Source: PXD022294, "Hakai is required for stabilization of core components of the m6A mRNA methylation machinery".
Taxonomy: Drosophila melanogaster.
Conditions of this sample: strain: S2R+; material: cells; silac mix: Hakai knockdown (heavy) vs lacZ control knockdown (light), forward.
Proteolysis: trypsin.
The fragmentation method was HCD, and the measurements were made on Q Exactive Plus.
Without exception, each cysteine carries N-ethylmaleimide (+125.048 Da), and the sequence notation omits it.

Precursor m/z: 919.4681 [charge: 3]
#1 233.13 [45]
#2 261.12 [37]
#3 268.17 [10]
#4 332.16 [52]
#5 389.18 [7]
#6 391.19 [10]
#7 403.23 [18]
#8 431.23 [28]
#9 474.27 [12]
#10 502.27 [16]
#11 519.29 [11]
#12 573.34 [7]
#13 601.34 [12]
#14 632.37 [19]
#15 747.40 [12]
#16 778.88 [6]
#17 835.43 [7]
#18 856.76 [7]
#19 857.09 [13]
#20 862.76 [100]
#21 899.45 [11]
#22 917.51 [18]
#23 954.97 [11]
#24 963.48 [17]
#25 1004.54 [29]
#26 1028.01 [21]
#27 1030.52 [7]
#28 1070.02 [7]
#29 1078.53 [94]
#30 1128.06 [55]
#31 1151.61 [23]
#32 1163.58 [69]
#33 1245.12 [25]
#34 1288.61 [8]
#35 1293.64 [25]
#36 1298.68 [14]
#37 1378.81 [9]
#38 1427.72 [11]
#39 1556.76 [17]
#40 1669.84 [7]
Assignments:
y3	391.19
y4	519.29
y5	632.37
y6	747.40
y8	917.51
y9	1004.54
y10	1151.61
y11	1298.68
y12	1427.72
y13	1556.76
y13(2+)	778.88
y14	1669.84
y14(2+)	835.43
y15(2+)	899.45
y16(2+)	963.48
y17(2+)	1028.01
y18(2+)	1078.53
y19(2+)	1128.06
y20(2+)	1163.58
y21(2+)	1245.12
y22(2+)	1293.64
y22(3+)	862.76
b3	268.17
b4	431.23
b5	502.27
b6	601.34
y16-17(2+)	954.97
y18-17(2+)	1070.02
a4	403.23
a5	474.27
a6	573.34
internal-PY-28	233.13
internal-PY	261.12
internal-PYA	332.16
Proposed sequence: GLPYAVTEQQIEEFFSGLDIKTDR
Reliability: near certain, 99%
PTMs: none
Theoretical neutral mass: 2755.3705 Da
Precursor error: +4.3 ppm
Explained intensity: 94%
Backbone bonds with an ion: 19 of 23
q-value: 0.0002
Source protein: Glorund, isoform D (glo, A0ACD4DAT6)
Residues: 152-175
Organism: Drosophila melanogaster
Order not fixed by the main ion series: G1-L2, G17-L18, T22-R24